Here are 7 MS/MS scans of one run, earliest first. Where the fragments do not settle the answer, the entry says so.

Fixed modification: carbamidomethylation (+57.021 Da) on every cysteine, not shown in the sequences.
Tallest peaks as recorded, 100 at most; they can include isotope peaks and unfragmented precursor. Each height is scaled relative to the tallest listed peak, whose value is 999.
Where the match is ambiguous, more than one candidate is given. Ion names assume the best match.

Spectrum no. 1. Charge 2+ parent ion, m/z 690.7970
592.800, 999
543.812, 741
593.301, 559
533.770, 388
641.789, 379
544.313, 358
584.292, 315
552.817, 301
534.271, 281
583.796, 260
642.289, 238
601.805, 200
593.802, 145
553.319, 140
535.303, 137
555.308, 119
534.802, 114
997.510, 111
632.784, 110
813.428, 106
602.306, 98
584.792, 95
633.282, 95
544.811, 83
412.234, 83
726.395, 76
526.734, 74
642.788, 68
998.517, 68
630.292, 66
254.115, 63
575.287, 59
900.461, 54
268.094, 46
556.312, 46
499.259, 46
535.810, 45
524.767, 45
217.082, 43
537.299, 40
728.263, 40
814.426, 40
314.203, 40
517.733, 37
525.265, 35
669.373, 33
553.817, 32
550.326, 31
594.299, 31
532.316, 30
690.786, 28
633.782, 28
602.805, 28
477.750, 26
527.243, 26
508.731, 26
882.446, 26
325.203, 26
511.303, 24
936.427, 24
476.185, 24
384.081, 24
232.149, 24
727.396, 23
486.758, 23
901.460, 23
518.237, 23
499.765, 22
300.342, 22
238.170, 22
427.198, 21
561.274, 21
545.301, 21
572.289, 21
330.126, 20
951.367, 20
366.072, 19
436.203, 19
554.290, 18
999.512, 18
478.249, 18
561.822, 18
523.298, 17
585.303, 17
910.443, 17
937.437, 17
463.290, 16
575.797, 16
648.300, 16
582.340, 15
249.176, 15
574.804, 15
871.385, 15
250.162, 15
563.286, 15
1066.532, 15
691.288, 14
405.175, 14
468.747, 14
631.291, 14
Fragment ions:
217.082,b2
238.170,y2
325.203,y3
366.072,b3-H2O
384.081,b3
412.234,y4
499.259,y11²⁺
499.765,y11²⁺ isotope
511.303,y5
533.770,y12-H3PO4²⁺
534.271,y12-H3PO4²⁺ isotope
582.340,y6
584.292,y13-H3PO4²⁺
584.792,y13-H3PO4²⁺ isotope
669.373,y7
726.395,y8
727.396,y8 isotope
813.428,y9
814.426,y9 isotope
871.385,b10-H3PO4
882.446,y10-H2O
900.461,y10
901.460,y10 isotope
997.510,y11
998.517,y11 isotope
999.512,y11 2nd isotope
1066.532,y12-H3PO4
Possible peptides:
1) DTS(ph)PSSGSAVSSSK(+4): almost certain
Calculated mass: 1379.5755 Da
Matched intensity: 23%
Bonds covered: 11 of 13
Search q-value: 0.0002
Observed mass: 1379.579 Da

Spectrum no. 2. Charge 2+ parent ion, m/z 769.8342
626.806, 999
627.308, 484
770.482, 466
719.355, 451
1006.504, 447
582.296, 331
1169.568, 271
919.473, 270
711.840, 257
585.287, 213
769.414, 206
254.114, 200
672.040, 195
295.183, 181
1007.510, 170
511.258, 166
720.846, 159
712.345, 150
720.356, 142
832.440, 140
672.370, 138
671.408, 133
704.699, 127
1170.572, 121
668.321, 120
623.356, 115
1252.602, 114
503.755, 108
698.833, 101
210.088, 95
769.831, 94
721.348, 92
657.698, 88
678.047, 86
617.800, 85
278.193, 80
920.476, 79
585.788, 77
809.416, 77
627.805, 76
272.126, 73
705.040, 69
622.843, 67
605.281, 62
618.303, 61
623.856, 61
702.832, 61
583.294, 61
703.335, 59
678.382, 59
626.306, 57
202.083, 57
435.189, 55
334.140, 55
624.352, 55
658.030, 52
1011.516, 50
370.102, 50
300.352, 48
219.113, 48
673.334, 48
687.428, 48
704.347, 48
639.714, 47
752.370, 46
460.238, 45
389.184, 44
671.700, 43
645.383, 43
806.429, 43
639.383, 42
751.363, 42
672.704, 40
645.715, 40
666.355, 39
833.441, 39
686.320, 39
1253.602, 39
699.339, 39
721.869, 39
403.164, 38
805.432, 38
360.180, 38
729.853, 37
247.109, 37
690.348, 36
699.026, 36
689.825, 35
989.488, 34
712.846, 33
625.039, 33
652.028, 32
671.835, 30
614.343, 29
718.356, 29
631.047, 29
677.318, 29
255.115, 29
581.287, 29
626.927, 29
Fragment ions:
272.126,b3-H3PO4
295.183,y2
360.180,y6²⁺
370.102,b3
435.189,b4-H3PO4
460.238,y8²⁺
503.755,y9²⁺
511.258,y4
582.296,y5
583.294,y5 isotope
585.287,y10²⁺
585.788,y10²⁺ isotope
626.806,y11-H3PO4²⁺
627.308,y11-H3PO4²⁺ isotope
627.805,y11-H3PO4²⁺ 2nd isotope
719.355,y6
720.356,y6 isotope
720.846,precursor-H3PO4²⁺
721.348,precursor-H3PO4²⁺ isotope
769.831,precursor²⁺
832.440,y7
833.441,y7 isotope
919.473,y8
920.476,y8 isotope
1006.504,y9
1007.510,y9 isotope
1169.568,y10
1170.572,y10 isotope
1252.602,y11-H3PO4
1253.602,y11-H3PO4 isotope
Possible peptides:
1) STT(ph)YSSLHASENR(+6): highly likely
Calculated mass: 1537.6505 Da
Matched intensity: 53%
Bonds covered: 8 of 12
Observed mass: 1537.654 Da

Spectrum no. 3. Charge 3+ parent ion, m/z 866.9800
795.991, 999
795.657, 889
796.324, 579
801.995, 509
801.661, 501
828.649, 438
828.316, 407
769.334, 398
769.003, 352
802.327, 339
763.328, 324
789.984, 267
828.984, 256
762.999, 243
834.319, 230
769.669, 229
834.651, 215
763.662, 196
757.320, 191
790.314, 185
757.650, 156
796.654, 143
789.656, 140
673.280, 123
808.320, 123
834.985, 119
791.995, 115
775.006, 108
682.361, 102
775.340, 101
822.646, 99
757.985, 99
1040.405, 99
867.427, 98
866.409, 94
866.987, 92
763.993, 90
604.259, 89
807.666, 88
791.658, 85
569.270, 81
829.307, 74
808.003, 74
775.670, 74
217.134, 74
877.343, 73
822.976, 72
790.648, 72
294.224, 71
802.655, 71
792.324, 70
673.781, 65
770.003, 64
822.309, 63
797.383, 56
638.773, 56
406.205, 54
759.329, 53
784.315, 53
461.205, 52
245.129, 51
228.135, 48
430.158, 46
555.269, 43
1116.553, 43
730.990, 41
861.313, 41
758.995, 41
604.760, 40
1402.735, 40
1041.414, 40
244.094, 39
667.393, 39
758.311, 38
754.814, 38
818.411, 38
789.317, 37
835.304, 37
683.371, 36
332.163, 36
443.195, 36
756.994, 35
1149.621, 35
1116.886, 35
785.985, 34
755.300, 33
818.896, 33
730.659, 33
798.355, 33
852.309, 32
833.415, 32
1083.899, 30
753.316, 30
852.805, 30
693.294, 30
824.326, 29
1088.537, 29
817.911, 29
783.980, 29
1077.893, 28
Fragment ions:
406.205,y4
555.269,y10-H3PO4²⁺
569.270,y5
604.259,y10²⁺
604.760,y10²⁺ isotope
638.773,y11-H3PO4²⁺
682.361,y6
683.371,y6 isotope
693.294,b7
797.383,y7
808.320,b8
834.319,precursor-H3PO4³⁺
834.651,precursor-H3PO4³⁺ isotope
834.985,precursor-H3PO4³⁺ 2nd isotope
861.313,precursor-NH3³⁺
877.343,b9-H3PO4
1040.405,b10-H3PO4
1041.414,b10-H3PO4 isotope
Possible peptides:
1) DGYGGSRDS(ph)YSS(ph)S(ph)RSDLYSSGR: more likely than not
Observed mass: 2597.918 Da

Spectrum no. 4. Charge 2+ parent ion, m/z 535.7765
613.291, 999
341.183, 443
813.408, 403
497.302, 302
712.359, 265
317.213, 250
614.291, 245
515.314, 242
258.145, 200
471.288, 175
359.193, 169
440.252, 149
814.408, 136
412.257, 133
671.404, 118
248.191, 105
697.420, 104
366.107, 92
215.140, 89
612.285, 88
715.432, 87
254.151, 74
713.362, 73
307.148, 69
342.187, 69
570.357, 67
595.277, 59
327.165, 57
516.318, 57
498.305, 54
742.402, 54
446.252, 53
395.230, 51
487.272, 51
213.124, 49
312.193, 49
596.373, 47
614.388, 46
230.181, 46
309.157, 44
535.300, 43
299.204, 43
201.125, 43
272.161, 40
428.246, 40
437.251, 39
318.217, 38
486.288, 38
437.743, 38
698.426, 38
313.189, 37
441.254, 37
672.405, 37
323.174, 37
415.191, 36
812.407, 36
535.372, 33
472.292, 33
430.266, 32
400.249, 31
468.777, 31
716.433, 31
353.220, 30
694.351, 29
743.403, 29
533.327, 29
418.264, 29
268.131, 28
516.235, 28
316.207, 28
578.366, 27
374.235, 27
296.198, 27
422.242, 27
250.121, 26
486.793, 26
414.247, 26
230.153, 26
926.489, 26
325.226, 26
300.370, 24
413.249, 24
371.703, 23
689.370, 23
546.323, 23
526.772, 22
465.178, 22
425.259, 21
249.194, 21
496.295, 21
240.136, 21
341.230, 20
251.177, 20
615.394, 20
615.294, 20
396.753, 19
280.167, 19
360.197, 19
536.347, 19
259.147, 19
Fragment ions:
201.125,int. TV
215.140,int. LT
230.153,a3
230.181,y2-H2O
240.136,b3-H2O
248.191,y2
249.194,y2 isotope
254.151,int. GLT-H2O
258.145,b3
259.147,b3 isotope
272.161,int. GLT
307.148,y5²⁺
317.213,y3-H3PO4
318.217,y3-H3PO4 isotope
341.183,b4-H2O
342.187,b4-H2O isotope
359.193,b4
360.197,b4 isotope
366.107,int. PTS(ph)
415.191,y3
418.264,y4-H3PO4
440.252,b5-H2O
441.254,b5-H2O isotope
465.178,int. VPTS(ph)
515.314,y5-H3PO4
516.235,y4
516.318,y5-H3PO4 isotope
526.772,precursor-H2O²⁺
595.277,y5-H2O
613.291,y5
614.291,y5 isotope
614.388,y6-H3PO4
615.294,y5 2nd isotope
615.394,y6-H3PO4 isotope
694.351,y6-H2O
712.359,y6
713.362,y6 isotope
715.432,y7-H3PO4
716.433,y7-H3PO4 isotope
813.408,y7
814.408,y7 isotope
926.489,y8
Possible peptides:
1) SGLTVPTS(ph)PK(+4): almost certain
Calculated mass: 1069.5358 Da
Matched intensity: 65%
Bonds covered: 7 of 9
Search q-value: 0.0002
Observed mass: 1069.538 Da

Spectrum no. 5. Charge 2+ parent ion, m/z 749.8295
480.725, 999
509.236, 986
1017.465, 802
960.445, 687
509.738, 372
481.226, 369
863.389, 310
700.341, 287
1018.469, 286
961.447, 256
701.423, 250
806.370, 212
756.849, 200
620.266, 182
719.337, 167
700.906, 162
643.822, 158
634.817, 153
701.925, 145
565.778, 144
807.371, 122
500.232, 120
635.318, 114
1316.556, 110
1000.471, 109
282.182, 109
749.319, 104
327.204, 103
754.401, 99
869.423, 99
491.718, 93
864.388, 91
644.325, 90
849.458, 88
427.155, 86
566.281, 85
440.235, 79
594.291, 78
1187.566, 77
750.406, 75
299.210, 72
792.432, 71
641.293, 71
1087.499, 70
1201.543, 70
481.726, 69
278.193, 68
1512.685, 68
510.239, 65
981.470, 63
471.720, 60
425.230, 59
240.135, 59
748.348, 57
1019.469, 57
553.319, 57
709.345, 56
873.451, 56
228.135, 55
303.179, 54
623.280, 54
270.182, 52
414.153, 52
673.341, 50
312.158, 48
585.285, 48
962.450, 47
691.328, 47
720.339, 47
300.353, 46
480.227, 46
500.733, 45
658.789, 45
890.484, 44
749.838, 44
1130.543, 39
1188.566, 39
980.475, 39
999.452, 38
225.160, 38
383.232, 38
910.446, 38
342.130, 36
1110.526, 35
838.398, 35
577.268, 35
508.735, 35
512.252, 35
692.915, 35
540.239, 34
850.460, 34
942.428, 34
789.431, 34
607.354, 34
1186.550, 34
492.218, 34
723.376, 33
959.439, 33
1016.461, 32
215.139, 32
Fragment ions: -
Possible peptides: not identified
Observed mass: 1497.644 Da

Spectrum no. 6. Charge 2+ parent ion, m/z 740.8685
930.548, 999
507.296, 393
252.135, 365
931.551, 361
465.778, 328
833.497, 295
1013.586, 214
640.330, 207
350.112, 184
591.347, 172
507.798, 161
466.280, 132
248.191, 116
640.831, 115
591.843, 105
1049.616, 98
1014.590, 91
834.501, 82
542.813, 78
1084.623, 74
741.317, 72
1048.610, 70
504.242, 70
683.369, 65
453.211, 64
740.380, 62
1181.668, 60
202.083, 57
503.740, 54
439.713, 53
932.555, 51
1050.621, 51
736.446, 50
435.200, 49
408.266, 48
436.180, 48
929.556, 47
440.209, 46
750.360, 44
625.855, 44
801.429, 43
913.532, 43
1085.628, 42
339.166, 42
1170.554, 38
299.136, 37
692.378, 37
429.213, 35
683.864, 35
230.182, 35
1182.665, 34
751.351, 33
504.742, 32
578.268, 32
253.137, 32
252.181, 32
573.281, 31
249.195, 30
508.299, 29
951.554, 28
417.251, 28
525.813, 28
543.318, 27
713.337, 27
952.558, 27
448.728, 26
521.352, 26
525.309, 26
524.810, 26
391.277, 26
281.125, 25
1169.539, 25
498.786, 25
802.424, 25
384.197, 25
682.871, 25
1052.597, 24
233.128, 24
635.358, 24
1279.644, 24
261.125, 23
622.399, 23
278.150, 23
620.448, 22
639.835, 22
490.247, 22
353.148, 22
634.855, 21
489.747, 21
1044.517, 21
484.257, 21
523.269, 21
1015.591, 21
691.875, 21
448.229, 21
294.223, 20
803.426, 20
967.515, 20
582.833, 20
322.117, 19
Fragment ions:
202.083,b2
281.125,b3-H2O
294.223,y2
299.136,b3
350.112,int. PAT(ph)
353.148,b4-NH3
408.266,y3
417.251,y7²⁺
453.211,b5-H3PO4
465.778,y8²⁺
466.280,y8²⁺ isotope
507.296,y9-H3PO4²⁺
507.798,y9-H3PO4²⁺ isotope
508.299,y9-H3PO4²⁺ 2nd isotope
521.352,y4
542.813,y10-H3PO4²⁺
543.318,y10-H3PO4²⁺ isotope
591.347,y11-H3PO4²⁺
622.399,y5
634.855,y12-H3PO4²⁺
635.358,y12-H3PO4²⁺ isotope
640.330,y11²⁺
640.831,y11²⁺ isotope
691.875,precursor-H3PO4²⁺
736.446,y6
833.497,y7
834.501,y7 isotope
913.532,y8-NH3
930.548,y8
931.551,y8 isotope
932.555,y8 2nd isotope
1013.586,y9-H3PO4
1014.590,y9-H3PO4 isotope
1015.591,y9-H3PO4 2nd isotope
1084.623,y10-H3PO4
1085.628,y10-H3PO4 isotope
1181.668,y11-H3PO4
1182.665,y11-H3PO4 isotope
1279.644,y11
Possible peptides:
1) NSPAT(ph)PPNTLNLR(+6): almost certain
Calculated mass: 1479.7178 Da
Matched intensity: 64%
Bonds covered: 9 of 12
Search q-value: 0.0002
Observed mass: 1479.722 Da

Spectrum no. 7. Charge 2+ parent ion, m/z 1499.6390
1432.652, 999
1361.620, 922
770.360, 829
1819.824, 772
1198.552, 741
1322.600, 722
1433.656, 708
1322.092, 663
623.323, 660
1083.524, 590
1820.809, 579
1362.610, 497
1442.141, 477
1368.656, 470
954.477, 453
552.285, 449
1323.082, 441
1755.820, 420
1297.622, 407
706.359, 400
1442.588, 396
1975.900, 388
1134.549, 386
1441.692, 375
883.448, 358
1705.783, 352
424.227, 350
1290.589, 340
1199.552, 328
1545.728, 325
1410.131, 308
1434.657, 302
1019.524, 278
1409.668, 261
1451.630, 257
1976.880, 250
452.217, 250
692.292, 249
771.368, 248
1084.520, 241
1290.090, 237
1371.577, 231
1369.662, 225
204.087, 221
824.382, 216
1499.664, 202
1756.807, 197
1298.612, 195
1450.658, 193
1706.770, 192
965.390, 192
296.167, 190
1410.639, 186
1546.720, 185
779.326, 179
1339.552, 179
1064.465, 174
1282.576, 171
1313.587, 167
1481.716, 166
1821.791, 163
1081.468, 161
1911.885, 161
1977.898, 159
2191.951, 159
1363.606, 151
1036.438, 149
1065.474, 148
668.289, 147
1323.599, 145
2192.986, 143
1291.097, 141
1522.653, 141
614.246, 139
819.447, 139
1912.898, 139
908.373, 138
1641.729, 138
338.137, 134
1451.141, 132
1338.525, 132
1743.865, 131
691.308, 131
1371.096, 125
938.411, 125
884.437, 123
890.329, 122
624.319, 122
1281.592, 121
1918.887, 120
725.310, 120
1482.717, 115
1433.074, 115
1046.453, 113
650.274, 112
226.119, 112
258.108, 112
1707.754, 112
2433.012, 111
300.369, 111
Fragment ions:
258.108,b2
296.167,y2
338.137,b3-NH3
424.227,y3
552.285,y4
623.323,y5
706.359,y6-CH4SO
770.360,y6
771.368,y6 isotope
819.447,y7-CH4SO
883.448,y7
954.477,y8
1019.524,y9-CH4SO
1081.468,b11-H3PO4
1083.524,y9
1084.520,y9 isotope
1134.549,y10-CH4SO
1198.552,y10
1199.552,y10 isotope
1297.622,y11-CH4SO
1322.092,y24-H3PO4²⁺
1322.600,y24-H3PO4²⁺ isotope
1361.620,y11
1368.656,y12-CH4SO
1369.662,y12-CH4SO isotope
1371.096,y24²⁺
1432.652,y12
1433.656,y12 isotope
1434.657,y12 2nd isotope
1450.658,precursor-H3PO4²⁺
1545.728,y13
1546.720,y13 isotope
1705.783,y14
1755.820,y15-CH4SO
1819.824,y15
1918.887,y16
1975.900,y17
2191.951,y19
2433.012,y22-H3PO4
Possible peptides:
1) QEPLGS(ph)DSEGVNCLAYDEAIM(ox)AQQDR(+6): highly likely
2) QEPLGSDS(ph)EGVNCLAYDEAIM(ox)AQQDR(+6): less likely
The doubt is over which residue is modified.
Calculated mass: 2997.2465 Da
Matched intensity: 56%
Bonds covered: 18 of 25
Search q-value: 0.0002
Observed mass: 2997.263 Da

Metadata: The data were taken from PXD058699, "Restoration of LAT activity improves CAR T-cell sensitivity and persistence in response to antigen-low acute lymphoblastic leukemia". Organism(s): Homo sapiens. Experimental condition: strain: Jurkat (CD22BBz CAR clone) co-incubated with NALM6; material: cells; time: 15 min co-incubation; extract: phosphopeptides (TiO2 and Fe-NTA enrichment); fraction: high pH fraction 11. The digest was prepared with trypsin. MS/MS on Q Exactive HF-X, fragmentation by HCD.